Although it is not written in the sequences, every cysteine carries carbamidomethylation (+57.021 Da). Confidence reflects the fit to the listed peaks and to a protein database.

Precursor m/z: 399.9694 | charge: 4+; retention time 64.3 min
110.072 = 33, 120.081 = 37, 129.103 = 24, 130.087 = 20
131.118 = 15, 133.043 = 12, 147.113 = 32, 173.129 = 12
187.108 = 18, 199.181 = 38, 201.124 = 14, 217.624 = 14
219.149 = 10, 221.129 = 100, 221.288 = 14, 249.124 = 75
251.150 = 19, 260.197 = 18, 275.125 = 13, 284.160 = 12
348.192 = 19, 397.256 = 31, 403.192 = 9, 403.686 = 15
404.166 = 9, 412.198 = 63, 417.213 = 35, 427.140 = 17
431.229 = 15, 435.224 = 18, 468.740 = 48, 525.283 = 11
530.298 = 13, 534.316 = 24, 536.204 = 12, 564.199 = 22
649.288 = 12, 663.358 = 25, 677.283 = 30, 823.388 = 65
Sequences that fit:
1) TFVSLLICEHHLK - 99%
Mods: only the fixed ones
Formula: C73H117N19O19S
Explained intensity: 83%
Source protein: Antiviral innate immune response receptor RIG-I (RIGI, O95786)
Order taken from the database: T1-F2
Annotation:
110.072 = 33 = imm H, 120.081 = 37 = imm F, 129.103 = 24 = y1-H2O, 130.087 = 20 = y1-NH3
131.118 = 15 = unknown, 133.043 = 12 = imm C(cam), 147.113 = 32 = y1, 173.129 = 12 = internal-SL-CO
187.108 = 18 = internal-VS, 199.181 = 38 = unknown, 201.124 = 14 = internal-SL, 217.624 = 14 = unknown
219.149 = 10 = unknown, 221.129 = 100 = a2, 221.288 = 14 = unknown, 249.124 = 75 = b2
251.150 = 19 = internal-HL, 260.197 = 18 = y2, 275.125 = 13 = internal-HH, 284.160 = 12 = unknown
348.192 = 19 = b3, 397.256 = 31 = y3, 403.192 = 9 = y6-H2O²⁺, 403.686 = 15 = y6-NH3²⁺
404.166 = 9 = internal-EHH, 412.198 = 63 = y6²⁺, 417.213 = 35 = b4-H2O, 427.140 = 17 = internal-CEH
431.229 = 15 = unknown, 435.224 = 18 = b4, 468.740 = 48 = y7²⁺, 525.283 = 11 = y8²⁺
530.298 = 13 = b5-H2O, 534.316 = 24 = y4, 536.204 = 12 = unknown, 564.199 = 22 = internal-CEHH
649.288 = 12 = unknown, 663.358 = 25 = y5, 677.283 = 30 = unknown, 823.388 = 65 = y6

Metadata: The sample derives from Homo sapiens. Digested with trypsin. The method of fragmentation was HCD.